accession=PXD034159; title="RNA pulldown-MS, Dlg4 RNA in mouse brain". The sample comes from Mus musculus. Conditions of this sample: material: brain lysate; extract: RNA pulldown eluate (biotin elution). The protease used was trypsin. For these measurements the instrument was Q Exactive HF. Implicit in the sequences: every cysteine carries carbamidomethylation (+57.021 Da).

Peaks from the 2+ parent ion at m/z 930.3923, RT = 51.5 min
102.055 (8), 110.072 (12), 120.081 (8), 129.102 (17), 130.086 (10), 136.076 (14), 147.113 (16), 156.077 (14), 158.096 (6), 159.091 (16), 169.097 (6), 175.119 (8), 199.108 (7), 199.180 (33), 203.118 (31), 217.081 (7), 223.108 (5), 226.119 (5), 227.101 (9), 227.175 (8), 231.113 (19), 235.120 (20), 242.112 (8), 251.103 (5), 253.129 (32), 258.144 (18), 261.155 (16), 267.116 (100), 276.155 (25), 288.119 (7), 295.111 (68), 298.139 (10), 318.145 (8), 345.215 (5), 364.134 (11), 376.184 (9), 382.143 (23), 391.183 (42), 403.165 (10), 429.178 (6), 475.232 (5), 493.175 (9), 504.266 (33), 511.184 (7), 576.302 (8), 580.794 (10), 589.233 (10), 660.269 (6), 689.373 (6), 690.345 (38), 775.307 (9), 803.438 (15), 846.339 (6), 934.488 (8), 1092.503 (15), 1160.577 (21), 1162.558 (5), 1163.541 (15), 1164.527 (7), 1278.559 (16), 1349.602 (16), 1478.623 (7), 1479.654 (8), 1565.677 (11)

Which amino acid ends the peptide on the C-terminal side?
Lysine, i.e. K.

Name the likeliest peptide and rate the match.
M(+15.99)FSEADACELWIDEK
Confidence: very strong

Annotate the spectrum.
102.055: immonium E
120.081: immonium F
129.102: y1-H2O+
130.086: y1-NH3+
147.113: y1+
159.091: immonium W
217.081: SE internal
231.113: b2-CH4SO+
258.144: y2-H2O+
267.116: a2+
276.155: y2+
288.119: SEA internal
295.111: b2+
318.145: b3-CH4SO+
364.134: b3-H2O+
382.143: b3+
391.183: y3+
403.165: CEL internal
493.175: b4-H2O+
504.266: y4+
511.184: b4+
690.345: y5+
1092.503: y8+
1163.541: y9+
1278.559: y10+
1349.602: y11+
1565.677: y13+

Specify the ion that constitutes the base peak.
The peak at m/z 267.116 is a2+: the first 2 residues (MF), charge 1+, minus CO.

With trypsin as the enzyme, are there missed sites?
No missed sites.

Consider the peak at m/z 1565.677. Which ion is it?
m/z 1565.677 represents y13+, namely the last 13 residues (SEADACELWIDEK), charge 1+.